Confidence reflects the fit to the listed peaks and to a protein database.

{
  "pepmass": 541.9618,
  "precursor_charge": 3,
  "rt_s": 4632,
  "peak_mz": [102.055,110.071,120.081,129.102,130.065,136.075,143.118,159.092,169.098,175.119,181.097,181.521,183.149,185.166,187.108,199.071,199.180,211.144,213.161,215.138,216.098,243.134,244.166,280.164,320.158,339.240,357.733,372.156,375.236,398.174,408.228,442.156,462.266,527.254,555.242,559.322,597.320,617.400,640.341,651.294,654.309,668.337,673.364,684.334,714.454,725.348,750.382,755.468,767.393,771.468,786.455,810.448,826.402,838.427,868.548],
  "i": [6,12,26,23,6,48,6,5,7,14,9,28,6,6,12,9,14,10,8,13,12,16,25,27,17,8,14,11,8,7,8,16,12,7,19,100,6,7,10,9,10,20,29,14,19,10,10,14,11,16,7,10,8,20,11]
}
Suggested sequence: LPDNDLVALNPSISR
Match probability: 0.99
Modifications: none; Intensity explained: 39%; Bonds covered: 10 of 14; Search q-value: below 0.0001; Protein match: FHA domain-containing protein (TGME49_267600, S8EYV9); Location: 192-206; Species: Toxoplasma gondii; Precursor neutral mass: 1622.864 Da; Order taken from the database: L1-P2, D3-D5, I13-S14
Peaks accounted for: 175.12 -> y1 | 183.15 -> a2 | 211.14 -> b2 | 280.16 -> y5 2+ | 375.24 -> y3 | 442.16 -> int(PDND) | 462.27 -> y4 | 555.24 -> b5 | 559.32 -> y5 | 651.29 -> b6-NH3 | 654.31 -> int(PDNDLV) | 668.34 -> b6 | 673.36 -> y6 | 767.39 -> b7 | 786.46 -> y7 | 838.43 -> b8

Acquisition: Derived from Toxoplasma gondii ME49. Sample conditions: strain: ME49; extract: in-gel tryptic digest. Protease: trypsin. The mass spectrometer used for acquisition was Orbitrap Eclipse.